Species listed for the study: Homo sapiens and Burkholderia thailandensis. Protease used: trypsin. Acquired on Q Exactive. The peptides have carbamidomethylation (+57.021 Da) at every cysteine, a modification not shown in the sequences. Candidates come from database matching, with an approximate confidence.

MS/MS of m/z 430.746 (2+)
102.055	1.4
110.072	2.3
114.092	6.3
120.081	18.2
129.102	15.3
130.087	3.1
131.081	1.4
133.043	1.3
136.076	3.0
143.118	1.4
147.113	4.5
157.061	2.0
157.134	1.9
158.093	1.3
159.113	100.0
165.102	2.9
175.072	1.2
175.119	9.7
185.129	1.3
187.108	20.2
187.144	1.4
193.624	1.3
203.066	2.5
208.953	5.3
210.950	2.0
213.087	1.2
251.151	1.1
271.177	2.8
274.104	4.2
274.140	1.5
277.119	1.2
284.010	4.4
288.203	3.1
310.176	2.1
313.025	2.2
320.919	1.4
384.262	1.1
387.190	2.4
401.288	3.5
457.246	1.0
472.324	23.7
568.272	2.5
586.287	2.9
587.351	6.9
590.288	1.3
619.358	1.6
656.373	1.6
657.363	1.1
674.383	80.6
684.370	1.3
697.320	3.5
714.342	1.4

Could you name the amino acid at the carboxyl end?
Arginine [R].

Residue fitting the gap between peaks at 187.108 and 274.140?
They sit 87.032 apart, and that matches serine (S) (residue mass 87.032).

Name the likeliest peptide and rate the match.
SVSDALLR, 0.99

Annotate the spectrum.
internal-AL-CO = 157.134 | y1-NH3+ = 158.093 | a2+ = 159.113 | internal-SD-CO = 175.072 | y1+ = 175.119 | internal-AL = 185.129 | b2+ = 187.108 | internal-SD = 203.066 | y2-NH3+ = 271.177 | internal-SDA = 274.104 | b3+ = 274.140 | y2+ = 288.203 | y3-NH3+ = 384.262 | internal-SDAL = 387.190 | y3+ = 401.288 | y4+ = 472.324 | y5+ = 587.351 | y6-H2O+ = 656.373 | y6-NH3+ = 657.363 | y6+ = 674.383

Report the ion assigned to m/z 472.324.
m/z 472.324, ion y4+, the last 4 residues (ALLR), charge 1+.

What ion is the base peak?
Assignment for m/z 159.113: a2+, i.e. the first 2 residues (SV), charge 1+, minus CO.

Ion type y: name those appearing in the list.
y1, y2, y3, y4, y5 and y6.